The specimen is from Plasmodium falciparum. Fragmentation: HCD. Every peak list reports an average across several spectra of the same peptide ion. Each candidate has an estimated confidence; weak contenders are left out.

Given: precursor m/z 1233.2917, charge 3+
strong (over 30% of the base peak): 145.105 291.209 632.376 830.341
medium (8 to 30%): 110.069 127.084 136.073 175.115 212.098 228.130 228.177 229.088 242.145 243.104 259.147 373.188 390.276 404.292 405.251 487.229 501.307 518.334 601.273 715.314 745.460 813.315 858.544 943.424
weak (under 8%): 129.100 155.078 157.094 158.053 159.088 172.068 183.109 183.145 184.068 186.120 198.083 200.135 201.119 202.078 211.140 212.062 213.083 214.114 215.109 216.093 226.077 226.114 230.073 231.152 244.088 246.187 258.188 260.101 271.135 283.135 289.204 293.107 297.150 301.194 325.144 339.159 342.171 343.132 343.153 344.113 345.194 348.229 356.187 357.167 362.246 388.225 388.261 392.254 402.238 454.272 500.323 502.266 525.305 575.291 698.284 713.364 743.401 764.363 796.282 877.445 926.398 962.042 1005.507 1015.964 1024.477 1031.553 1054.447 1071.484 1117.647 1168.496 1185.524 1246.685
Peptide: [+144.1021]-NNNNNDIQNVFDNDK[+144.1021]IQYEMQLINQVK[+144.1021]
Estimated confidence: 0.99
PTMs: an iTRAQ 4-plex tag on the N-terminus, an iTRAQ 4-plex tag on K15 and an iTRAQ 4-plex tag on K27; Elemental formula: C150[13C]9H253N44[15N]3O52S; Monoisotopic mass: 3696.8531 Da
Interpreted peaks: 136.073: immonium Y | 145.105: cleaved tag | 186.120: internal NV-CO | 200.135: internal IN-CO | 202.078: internal ND-CO | 214.114: internal NV | 215.109: internal QN-CO | 228.130: internal IN | 229.088: internal NN | 230.073: internal ND | 231.152: a1 | 242.145: internal IQ | 243.104: internal QN | 259.147: b1 | 260.101: internal MQ | 291.209: y1 | 293.107: internal YE | 342.171: internal QNV | 343.132: internal NNN | 343.153: internal NDI | 344.113: internal NND | 345.194: a2 | 356.187: internal IQN | 357.167: internal DIQ | 373.188: b2 | 388.225: internal DK[+144.1021] | 390.276: y2 | 487.229: b3 | 500.323: y3-H2O | 501.307: y3-NH3 | 502.266: internal NDK[+144.1021] | 518.334: y3 | 601.273: b4 | 632.376: y4 | 698.284: b5-NH3 | 715.314: b5 | 745.460: y5 | 813.315: b6-NH3 | 830.341: b6 | 858.544: y6 | 926.398: b7-NH3 | 943.424: b7 | 962.042: y13 2+ | 1015.964: b15-NH3 2+ | 1024.477: b15 2+ | 1054.447: b8-NH3 | 1071.484: b8 | 1117.647: y8 | 1168.496: b9-NH3 | 1185.524: b9 | 1246.685: y9